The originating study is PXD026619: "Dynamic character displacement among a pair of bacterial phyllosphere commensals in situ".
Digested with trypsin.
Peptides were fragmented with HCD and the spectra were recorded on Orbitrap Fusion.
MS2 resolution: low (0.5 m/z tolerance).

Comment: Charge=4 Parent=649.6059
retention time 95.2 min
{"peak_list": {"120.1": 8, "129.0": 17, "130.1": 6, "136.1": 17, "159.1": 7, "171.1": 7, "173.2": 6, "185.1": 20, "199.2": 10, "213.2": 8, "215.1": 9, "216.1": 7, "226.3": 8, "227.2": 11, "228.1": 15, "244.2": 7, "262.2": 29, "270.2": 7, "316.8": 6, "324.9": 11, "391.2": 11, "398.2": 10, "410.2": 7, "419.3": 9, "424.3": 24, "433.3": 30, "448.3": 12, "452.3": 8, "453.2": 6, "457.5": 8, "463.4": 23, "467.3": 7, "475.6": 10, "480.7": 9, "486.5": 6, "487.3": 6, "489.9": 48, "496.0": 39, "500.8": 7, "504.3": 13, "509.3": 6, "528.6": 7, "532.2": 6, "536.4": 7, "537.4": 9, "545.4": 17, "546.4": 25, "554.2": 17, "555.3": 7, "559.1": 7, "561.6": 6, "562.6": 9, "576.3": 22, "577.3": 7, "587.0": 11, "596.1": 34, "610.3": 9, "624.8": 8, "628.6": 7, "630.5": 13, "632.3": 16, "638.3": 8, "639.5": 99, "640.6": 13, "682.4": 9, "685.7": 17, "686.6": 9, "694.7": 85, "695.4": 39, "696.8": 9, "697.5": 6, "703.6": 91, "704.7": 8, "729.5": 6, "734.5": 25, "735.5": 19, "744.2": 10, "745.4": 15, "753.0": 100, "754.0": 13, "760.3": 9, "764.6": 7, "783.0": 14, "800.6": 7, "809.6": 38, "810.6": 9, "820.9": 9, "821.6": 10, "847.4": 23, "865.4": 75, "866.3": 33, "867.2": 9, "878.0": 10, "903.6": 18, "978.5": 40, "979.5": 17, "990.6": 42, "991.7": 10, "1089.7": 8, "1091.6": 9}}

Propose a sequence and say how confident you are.
#1 AEHDTPTLILVQSTVSGTLKLESR (prob. 99%)

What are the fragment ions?
173.2 = a2+; 227.2 = b4++; 244.2 = y2-H2O+; 262.2 = y2+; 316.8 = y5++; 391.2 = y3+; 433.3 = b8++; 452.3 = y8++; 489.9 = b9++; 496.0 = y9++; 504.3 = y4+; 545.4 = y10++; 546.4 = b10++; 554.2 = b5+; 555.3 = b5+ isotope; 596.1 = b11++ or y11++; 632.3 = y5+; 639.5 = y12++; 703.6 = y13++ or b13++; 745.4 = y6+; 753.0 = y14++; 809.6 = y15++; 847.4 = b8-H2O+ or b16++; 865.4 = b8+; 866.3 = b8+ isotope; 903.6 = y8+; 978.5 = b9+; 979.5 = b9+ isotope; 990.6 = y9+; 991.7 = y9+ isotope; 1089.7 = y10+; 1091.6 = b10+

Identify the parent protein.
PRC-barrel domain-containing protein (N4G62_16265, A0ABU5LUI0, Sphingomonas sanguinis), residues 2 to 25; the same sequence is also encoded elsewhere (other genes: 1).

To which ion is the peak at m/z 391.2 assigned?
The peak at m/z 391.2 belongs to y3+, i.e. the last 3 residues (ESR), charge 1+.

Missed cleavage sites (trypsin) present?
1 missed: after K20.

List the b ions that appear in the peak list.
b4, b5, b8, b9 and b10.